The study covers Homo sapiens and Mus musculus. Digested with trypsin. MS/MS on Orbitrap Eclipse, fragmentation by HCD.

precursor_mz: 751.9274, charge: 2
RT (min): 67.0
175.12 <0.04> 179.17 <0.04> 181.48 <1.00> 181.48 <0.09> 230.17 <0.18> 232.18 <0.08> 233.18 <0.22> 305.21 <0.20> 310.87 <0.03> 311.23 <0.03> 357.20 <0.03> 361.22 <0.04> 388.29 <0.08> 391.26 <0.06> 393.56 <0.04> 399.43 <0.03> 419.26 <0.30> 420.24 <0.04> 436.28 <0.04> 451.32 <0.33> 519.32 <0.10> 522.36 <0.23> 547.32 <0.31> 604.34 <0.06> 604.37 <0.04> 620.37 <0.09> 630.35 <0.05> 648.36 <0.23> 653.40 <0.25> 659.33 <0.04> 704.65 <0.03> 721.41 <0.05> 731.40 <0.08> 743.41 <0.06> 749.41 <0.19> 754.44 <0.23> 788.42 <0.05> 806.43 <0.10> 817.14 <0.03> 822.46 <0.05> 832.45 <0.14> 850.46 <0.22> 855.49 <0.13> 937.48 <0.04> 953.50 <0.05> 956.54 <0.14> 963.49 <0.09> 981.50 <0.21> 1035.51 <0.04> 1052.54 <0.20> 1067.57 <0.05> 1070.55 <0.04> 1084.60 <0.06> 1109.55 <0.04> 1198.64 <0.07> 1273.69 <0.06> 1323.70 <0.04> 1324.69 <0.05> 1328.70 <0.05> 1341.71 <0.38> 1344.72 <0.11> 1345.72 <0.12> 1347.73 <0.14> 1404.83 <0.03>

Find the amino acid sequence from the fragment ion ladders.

At charge 2+, a precursor m/z of 751.9274 gives a neutral mass of 1501.840 Da.

The y-ion series, read from the C-terminus, with a start of 19.018 (water plus a proton):
y1 451.32: +432.30 = K(+304.21)
y2 522.36: +71.04 = A
y3 653.40: +131.04 = M
y4 754.44: +101.04 = T
y5 855.49: +101.05 = T
y6 956.54: +101.05 = T
y7 1084.60: +128.06 = Q
What is left from the last y ion to MH+: 418.25 = N with the terminal +304.21

Reading the b ions from the N-terminus, with a proton (1.007) as the start:
b1 419.26: +418.25 = N with the terminal +304.21
b2 547.32: +128.06 = Q
b3 648.36: +101.04 = T
b4 749.41: +101.05 = T
b5 850.46: +101.05 = T
b6 981.50: +131.04 = M
b7 1052.54: +71.04 = A
Remainder from the last b ion to MH+ minus water: 432.30 = K(+304.21)

The matched peptide reads (tmtpro)-NQTTTMAK(tmtpro) and has a calculated mass of 1501.842 Da.

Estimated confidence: very strong, 99%
Peak annotations: whole tag (305.21), a_1 (391.26), b_1 (419.26), y_1 (451.32), a_2 (519.32), y_2 (522.36), b_2 (547.32), a_3 (620.37), b_3-H2O (630.35), b_3 (648.36), y_3 (653.40), a_4 (721.41), b_4-H2O (731.40), parent-NH3^2 (743.41), b_4 (749.41), y_4 (754.44), a_5 (822.46), b_5-H2O (832.45), b_5 (850.46), y_5 (855.49), a_6 (953.50), y_6 (956.54), b_6-H2O (963.49), b_6 (981.50), b_7-NH3 (1035.51), b_7 (1052.54), y_7-NH3 (1067.57), y_7 (1084.60)